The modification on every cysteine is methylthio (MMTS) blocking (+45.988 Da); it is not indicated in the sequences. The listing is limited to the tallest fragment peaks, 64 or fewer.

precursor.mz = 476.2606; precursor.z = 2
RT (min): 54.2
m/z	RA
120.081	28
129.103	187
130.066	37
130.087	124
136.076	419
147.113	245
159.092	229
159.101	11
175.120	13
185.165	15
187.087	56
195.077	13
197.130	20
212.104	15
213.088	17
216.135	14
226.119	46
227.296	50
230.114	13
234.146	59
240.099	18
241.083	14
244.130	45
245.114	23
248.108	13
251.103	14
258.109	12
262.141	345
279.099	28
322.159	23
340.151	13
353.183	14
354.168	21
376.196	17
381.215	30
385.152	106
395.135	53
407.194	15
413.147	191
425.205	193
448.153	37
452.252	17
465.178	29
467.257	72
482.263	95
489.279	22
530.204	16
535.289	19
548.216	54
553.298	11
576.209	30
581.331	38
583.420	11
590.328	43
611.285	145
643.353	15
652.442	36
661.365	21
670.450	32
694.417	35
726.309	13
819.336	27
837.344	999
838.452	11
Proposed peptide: QELVTFSK
Certainty: 99%
Modifications: none; Chemical formula: C43H70N10O14; Calculated mass: 950.5073 Da; Precursor mass error: -0.7 ppm; Intensity explained: 23%; Backbone bonds with an ion: 6 of 7; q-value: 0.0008; Order not fixed by the main ion series: Q1-E2
Ion assignments: 147.11 y1; 129.10 y1-H2O; 130.09 y1-NH3; 482.26 y4; 467.26 prec-H2O²⁺; 234.15 y2; 581.33 y5; 694.42 y6; 381.22 y3; 120.08 Imm-F; 354.17 b3-NH3; 240.10 b2-H2O; 452.25 b4-H2O; 241.08 b2-NH3; 216.14 y2-H2O; 353.18 b3-H2O; 230.11 a2; 258.11 b2; 553.30 b5-H2O

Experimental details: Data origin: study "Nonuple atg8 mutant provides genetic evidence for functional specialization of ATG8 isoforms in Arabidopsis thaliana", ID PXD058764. The analysed material came from Arabidopsis thaliana. The peptides come from proteins digested with trypsin. The mass spectrometer used was Orbitrap Exploris 480, with HCD as the fragmentation method.